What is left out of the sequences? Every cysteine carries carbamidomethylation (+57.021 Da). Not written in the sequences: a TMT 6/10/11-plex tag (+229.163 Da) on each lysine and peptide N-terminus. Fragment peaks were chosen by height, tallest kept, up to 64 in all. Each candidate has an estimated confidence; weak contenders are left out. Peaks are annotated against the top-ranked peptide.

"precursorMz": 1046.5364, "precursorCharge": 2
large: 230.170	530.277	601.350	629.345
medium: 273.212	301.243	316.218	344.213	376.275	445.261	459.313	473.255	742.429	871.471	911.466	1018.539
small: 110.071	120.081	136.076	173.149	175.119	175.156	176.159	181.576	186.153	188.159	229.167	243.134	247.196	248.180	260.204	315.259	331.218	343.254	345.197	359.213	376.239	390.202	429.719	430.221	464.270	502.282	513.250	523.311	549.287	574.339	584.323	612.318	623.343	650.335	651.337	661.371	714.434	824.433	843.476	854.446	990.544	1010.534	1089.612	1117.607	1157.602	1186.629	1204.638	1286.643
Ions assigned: y1 +K at 376.275, y2 +M(ox) at 523.311, b1 +N at 344.213, b2 +E at 473.255, b3 +G at 530.277, b4 +V at 629.345, b5 +I at 742.429, b6 +E at 871.471, b7 +F at 1018.539, b8 +V at 1117.607, b9 +S at 1204.638, y2-CH4SO at 459.313, y3-CH4SO at 574.339, y4-CH4SO at 661.371, y5-CH4SO at 824.433, y6-CH4SO at 911.466, y7-CH4SO at 1010.534, y8-CH4SO at 1157.602, y9-CH4SO at 1286.643, b3-NH3 at 513.250, b4-NH3 at 612.318, b6-NH3 at 854.446, b9-H2O at 1186.629, a1 at 316.218, a2 at 445.261, a3 at 502.282, a4 at 601.350, a5 at 714.434, a6 at 843.476, a7 at 990.544, a8 at 1089.612, internal IE at 243.134, internal IEF at 390.202, imm(F) at 120.081, imm(Y) at 136.076, intact tag at 230.170
Putative peptide: NEGVIEFVSYSDM(ox)K (very strong, 99%)
Modified residues: oxidation on M13
Molecular formula: C87[13C]8H148N18[15N]2O30S
Calculated mass: 2091.0600 Da
Precursor error: -0.8 ppm
Share of listed intensity explained: 80%
Bonds covered: 11 of 13
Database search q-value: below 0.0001
Source protein: Serine/arginine-rich splicing factor 4 (Srsf4, Q8VE97)
Taxon: Mus musculus
Precursor neutral mass: 2091.058 Da
Residues the ladder does not order: Y10-D12

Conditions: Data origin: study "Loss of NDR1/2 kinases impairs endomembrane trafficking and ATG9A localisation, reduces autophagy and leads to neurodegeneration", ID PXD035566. Taxonomy: Mus musculus. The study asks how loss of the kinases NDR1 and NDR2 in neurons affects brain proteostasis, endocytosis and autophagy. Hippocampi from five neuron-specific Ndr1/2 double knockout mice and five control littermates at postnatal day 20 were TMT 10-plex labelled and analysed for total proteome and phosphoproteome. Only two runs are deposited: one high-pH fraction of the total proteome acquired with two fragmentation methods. Recorded for this sample: strain: C57BL/6J background; material: hippocampus; time: postnatal day 20; extract: total proteome (phospho-enrichment flow-through), high-pH reversed-phase fraction; tmt mix: 5 control and 5 Ndr1/2 double knockout hippocampi; fraction: high-pH fraction 4. The peptides result from digestion with trypsin. Run on Orbitrap Eclipse, fragmented with HCD.